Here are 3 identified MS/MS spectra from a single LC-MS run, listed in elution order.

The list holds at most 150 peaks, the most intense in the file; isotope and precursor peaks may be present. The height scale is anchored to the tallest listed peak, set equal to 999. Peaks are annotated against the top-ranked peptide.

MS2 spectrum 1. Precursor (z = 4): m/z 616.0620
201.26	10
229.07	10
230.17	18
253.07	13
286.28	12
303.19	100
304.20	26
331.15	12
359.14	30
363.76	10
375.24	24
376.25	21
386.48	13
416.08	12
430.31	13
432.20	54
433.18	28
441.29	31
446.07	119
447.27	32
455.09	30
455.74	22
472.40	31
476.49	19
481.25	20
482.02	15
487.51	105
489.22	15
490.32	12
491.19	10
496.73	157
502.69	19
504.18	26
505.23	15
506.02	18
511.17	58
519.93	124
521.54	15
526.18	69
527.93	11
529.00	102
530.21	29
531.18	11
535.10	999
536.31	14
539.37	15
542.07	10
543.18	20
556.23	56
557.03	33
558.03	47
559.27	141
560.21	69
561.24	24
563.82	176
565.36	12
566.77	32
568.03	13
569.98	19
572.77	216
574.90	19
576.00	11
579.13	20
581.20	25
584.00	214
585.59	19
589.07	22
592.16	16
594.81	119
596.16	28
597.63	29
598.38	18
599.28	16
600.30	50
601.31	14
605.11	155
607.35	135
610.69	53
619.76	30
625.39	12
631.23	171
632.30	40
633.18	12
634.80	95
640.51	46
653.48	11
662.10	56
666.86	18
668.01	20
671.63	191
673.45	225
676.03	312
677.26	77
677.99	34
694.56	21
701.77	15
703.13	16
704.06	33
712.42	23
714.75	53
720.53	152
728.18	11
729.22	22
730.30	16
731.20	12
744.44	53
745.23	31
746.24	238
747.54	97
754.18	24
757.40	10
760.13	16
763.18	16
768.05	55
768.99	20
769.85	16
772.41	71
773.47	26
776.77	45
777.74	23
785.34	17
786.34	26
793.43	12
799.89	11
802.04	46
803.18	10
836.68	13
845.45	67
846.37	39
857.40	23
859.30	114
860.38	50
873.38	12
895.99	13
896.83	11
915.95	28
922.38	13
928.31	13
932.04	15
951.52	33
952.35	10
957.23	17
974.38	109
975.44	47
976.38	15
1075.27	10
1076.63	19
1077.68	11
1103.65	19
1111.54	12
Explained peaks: b12+++ (535.10), b10++ (676.03), y6 (746.24), b13+++ (572.77), b8++ (584.00), y5 (631.23), b11+++ (496.73), b17+++ (720.53), b7++ (519.93), y7 (859.30), y8 (974.38), y2 (303.19), b15+++ (634.80), b5 (772.41), y14++ (845.45), y9++ (556.23), y3 (432.20), y7 iso1 (860.38), b3 (600.30), y8 iso1 (975.44), y13++ (776.77), y5 iso1 (632.30), b15++ (951.52), b1 (359.14), b14++ (915.95), b5 iso1 (773.47), y12++ (712.42), y6-NH3 (729.22), y4-NH3 (543.18), b3 iso1 (601.31)
Candidates, best first: {"[TMT6plex]-EIQATHEQALHDLDAQEQR": "confident"}
PTMs: a TMT 6/10/11-plex tag on the N-terminus
Molecular formula: C100[13C]4H166N31[15N]O37
Matched intensity: 48%
Bonds covered: 14 of 18

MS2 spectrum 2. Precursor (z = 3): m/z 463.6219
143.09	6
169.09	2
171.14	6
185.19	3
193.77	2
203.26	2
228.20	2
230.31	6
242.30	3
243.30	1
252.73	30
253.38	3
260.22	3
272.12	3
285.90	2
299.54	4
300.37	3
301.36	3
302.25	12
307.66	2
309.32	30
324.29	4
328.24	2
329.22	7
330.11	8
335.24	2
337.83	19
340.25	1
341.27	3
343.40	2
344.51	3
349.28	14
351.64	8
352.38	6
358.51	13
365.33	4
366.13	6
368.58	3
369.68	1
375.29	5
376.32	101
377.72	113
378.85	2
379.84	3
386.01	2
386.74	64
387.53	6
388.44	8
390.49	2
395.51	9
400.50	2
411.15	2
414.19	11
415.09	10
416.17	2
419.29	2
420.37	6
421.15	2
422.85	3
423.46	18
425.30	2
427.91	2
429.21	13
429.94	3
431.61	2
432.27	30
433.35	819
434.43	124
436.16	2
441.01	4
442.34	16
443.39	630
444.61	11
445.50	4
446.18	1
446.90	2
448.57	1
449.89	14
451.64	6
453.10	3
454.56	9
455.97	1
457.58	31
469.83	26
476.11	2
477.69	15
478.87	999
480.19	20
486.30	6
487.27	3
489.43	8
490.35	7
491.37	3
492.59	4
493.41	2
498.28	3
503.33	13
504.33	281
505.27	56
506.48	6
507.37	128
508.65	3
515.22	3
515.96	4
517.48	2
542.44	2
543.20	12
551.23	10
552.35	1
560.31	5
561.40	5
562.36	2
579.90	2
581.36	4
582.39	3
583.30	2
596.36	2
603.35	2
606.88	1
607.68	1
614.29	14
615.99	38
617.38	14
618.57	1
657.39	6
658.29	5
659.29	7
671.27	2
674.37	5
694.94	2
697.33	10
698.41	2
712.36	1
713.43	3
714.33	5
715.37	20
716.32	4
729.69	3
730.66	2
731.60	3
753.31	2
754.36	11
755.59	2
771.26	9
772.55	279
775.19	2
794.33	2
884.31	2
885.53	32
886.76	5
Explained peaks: b8++ (478.87), y2 (433.35), b7++ (443.39), y3 (504.33), b6 (772.55), b9++ (507.37), y2 iso1 (434.43), b6-H2O++ (377.72), y1 (376.32), b6++ (386.74), y3 iso1 (505.27), b7 (885.53), parent-H2O+++ (457.58), y3++ (252.73), y4++ (309.32), b8-H2O++ (469.83), b5 (715.37), b5 iso1 (716.32)
Candidates, best first: {"[TMT6plex]-ALEATGLAGK[TMT6plex]": "confident"}
PTMs: a TMT 6/10/11-plex tag on the N-terminus and a TMT 6/10/11-plex tag on K10
Molecular formula: C56[13C]8H111N13[15N]2O18
Matched intensity: 84%
Bonds covered: 5 of 9

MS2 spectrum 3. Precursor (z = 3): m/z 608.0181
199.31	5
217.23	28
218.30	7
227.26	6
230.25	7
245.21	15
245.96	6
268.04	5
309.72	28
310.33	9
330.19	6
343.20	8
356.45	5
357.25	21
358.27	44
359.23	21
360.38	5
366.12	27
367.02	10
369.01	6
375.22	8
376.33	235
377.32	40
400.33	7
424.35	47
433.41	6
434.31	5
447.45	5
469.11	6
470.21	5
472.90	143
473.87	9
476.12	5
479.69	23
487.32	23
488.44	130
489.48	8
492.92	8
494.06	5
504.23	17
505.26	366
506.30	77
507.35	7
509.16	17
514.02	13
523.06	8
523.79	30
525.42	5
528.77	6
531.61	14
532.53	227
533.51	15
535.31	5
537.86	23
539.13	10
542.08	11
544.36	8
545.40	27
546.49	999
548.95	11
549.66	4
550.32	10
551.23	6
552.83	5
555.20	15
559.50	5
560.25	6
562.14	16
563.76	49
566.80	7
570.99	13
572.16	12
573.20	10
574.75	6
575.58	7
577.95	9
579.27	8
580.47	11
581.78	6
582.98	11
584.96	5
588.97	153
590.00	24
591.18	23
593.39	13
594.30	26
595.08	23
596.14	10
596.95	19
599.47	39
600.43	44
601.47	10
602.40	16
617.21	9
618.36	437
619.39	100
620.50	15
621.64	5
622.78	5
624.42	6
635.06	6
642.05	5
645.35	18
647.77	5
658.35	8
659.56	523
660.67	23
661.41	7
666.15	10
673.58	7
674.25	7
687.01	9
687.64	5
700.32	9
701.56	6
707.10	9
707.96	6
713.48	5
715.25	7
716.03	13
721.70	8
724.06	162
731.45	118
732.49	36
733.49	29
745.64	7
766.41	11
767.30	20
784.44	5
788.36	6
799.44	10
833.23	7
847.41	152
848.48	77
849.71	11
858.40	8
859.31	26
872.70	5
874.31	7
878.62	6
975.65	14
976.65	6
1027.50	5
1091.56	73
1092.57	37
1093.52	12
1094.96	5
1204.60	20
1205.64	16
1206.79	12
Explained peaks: b7++ (546.49), b9++ (659.56), y3 (618.36), y2 (505.26), y1 (376.33), b10++ (724.06), b5 (847.41), b6++ (472.90), y6++ (488.44), y4 (731.45), y3 iso1 (619.39), y2 iso1 (506.30), b5 iso1 (848.48), b7 (1091.56), y3-H2O (600.43), y1-H2O (358.27), y1 iso1 (377.32), b7 iso1 (1092.57), y4 iso1 (732.49), y3++ (309.72), y7++ (545.40), y2-H2O (487.32), y3-H2O iso1 (601.47)
Candidates, best first: {"[TMT6plex]-IVC[Carbamidomethyl]MNPFIIEK[TMT6plex]": "confident"}
PTMs: a TMT 6/10/11-plex tag on the N-terminus, carbamidomethylation on C3 and a TMT 6/10/11-plex tag on K11
Molecular formula: C78[13C]8H142N16[15N]2O20S2
Matched intensity: 68%
Bonds covered: 7 of 10

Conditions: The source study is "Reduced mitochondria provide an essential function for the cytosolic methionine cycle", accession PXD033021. The biological material was derived from Paratrimastix pyriformis. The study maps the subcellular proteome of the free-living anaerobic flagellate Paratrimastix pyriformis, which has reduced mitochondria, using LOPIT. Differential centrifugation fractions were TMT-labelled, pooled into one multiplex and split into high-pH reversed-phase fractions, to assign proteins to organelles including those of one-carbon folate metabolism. Recorded for this sample: material: cells; tmt channels: differential centrifugation subcellular fractions (LOPIT). Cleaved with trypsin. These are CID spectra acquired on Orbitrap Fusion. Fragments were measured at unit resolution, so match them within 0.5 m/z.